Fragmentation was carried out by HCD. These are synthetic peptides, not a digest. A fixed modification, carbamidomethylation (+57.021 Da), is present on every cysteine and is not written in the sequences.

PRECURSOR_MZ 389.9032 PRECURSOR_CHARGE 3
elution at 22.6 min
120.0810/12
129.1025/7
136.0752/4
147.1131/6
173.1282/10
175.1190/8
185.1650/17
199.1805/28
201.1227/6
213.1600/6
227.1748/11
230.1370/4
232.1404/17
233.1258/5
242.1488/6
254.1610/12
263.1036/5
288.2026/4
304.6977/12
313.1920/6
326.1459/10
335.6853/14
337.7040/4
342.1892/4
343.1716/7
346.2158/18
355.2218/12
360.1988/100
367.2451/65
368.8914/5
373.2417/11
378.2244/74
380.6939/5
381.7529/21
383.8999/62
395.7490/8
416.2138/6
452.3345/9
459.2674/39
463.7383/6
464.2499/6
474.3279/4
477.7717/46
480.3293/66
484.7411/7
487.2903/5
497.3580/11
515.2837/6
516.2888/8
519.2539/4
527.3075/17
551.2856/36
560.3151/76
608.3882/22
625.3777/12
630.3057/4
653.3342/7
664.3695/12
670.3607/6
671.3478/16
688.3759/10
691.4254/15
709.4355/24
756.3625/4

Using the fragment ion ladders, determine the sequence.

A precursor at m/z 389.9032 with charge 3+ means a neutral mass of 1166.688 Da.

Starting from water plus a proton (19.018), the y series reads from the C-terminus:
y1 175.1190: +156.1012 = R
y2 232.1404: +57.0214 = G
y3 360.1988: +128.0584 = Q
y4 459.2674: +99.0686 = V
y5 560.3151: +101.0477 = T
y6 688.3759: +128.0608 = Q
What is left from the last y ion to MH+: 479.32 = a gap of unknown composition

b ladder, read from the N-terminal end, beginning with a proton (1.007):
b2 254.1610: +253.1537 = a gap consistent with P + R
b3 367.2451: +113.0841 = L/I
b4 480.3293: +113.0842 = L/I
b5 608.3882: +128.0589 = Q
b6 709.4355: +101.0473 = T

These singly charged ions give only part of the sequence: <gap 253.1537>LLQTVQGR. Each L may be isoleucine.

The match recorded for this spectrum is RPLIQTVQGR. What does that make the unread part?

The gap of 253.1537 is RP, calculated 253.154.
Peptide mass: 1166.688 Da (calculated).

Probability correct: 99%
Interpreted peaks: 175.12: y1 | 232.14: y2 | 360.20: y3 | 459.27: y4 | 230.14: y4++ | 560.32: y5 | 688.38: y6 | 254.16: b2 | 367.25: b3 | 480.33: b4 | 608.39: b5 | 304.70: b5++ | 709.44: b6 | 355.22: b6++ | 342.19: y3-H2O | 343.17: y3-NH3 | 670.36: y6-H2O | 671.35: y6-NH3 | 335.69: y6-H2O++ | 691.43: b6-H2O | 346.22: b6-H2O++ | 395.75: b7-H2O++ | 452.33: a4 | 383.90: p-H2O+++ | 173.13: int(TV-CO) | 199.18: int(LI-CO) | 201.12: int(TV) | 227.17: int(LI) | 242.15: int(IQ)